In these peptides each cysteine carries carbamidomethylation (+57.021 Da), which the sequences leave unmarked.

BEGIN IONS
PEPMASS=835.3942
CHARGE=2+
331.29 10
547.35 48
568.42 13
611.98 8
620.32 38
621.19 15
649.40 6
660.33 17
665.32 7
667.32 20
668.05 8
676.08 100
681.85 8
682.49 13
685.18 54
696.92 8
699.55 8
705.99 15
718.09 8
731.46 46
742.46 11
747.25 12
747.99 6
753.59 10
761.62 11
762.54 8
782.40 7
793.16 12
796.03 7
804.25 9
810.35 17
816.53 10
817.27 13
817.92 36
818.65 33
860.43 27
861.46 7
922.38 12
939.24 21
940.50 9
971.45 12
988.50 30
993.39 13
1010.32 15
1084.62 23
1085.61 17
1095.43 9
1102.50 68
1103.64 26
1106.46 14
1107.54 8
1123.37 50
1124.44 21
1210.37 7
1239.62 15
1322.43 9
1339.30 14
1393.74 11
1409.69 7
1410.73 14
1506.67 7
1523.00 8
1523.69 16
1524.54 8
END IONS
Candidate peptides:
* WDEHNQEAISEALK: 0.99
Modifications: none
Mass error: -0.3 ppm
Intensity explained: 59%
Bond coverage: 13 of 13
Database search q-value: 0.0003
Measured neutral mass: 1668.774 Da
Fragment matches: 1102.50 is y10 | 685.18 is y12²⁺ | 1123.37 is b9 | 547.35 is y5 | 731.46 is y7 | 620.32 is y11²⁺ | 988.50 is y9 | 860.43 is y8 | 1103.64 is y10+i | 939.24 is b7 | 1124.44 is b9+i | 810.35 is b6 | 660.33 is y6 | 1523.69 is b13 | 1010.32 is b8 | 1239.62 is y11 | 705.99 is b12²⁺ | 1106.46 is b9-NH3 | 993.39 is b8-NH3 | 793.16 is b6-NH3 | 971.45 is y9-NH3 | 922.38 is b7-NH3 | 742.46 is y13²⁺ | 331.29 is y3 | 1322.43 is b11-NH3 | 1095.43 is a9 | 1107.54 is b9-NH3+i | 1524.54 is b13+i | 1506.67 is b13-NH3 | 665.32 is b5-NH3 | 861.46 is y8+i | 782.40 is a6 | 1210.37 is b10

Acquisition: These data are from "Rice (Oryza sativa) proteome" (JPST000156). Species: Oryza sativa. Conditions of this sample: material: undifferentiated cultured cells; extract: tryptic digest. The protease here was trypsin. Mass spectrometer used: LTQ Orbitrap. The fragment scans are low resolution (about ±0.5 m/z).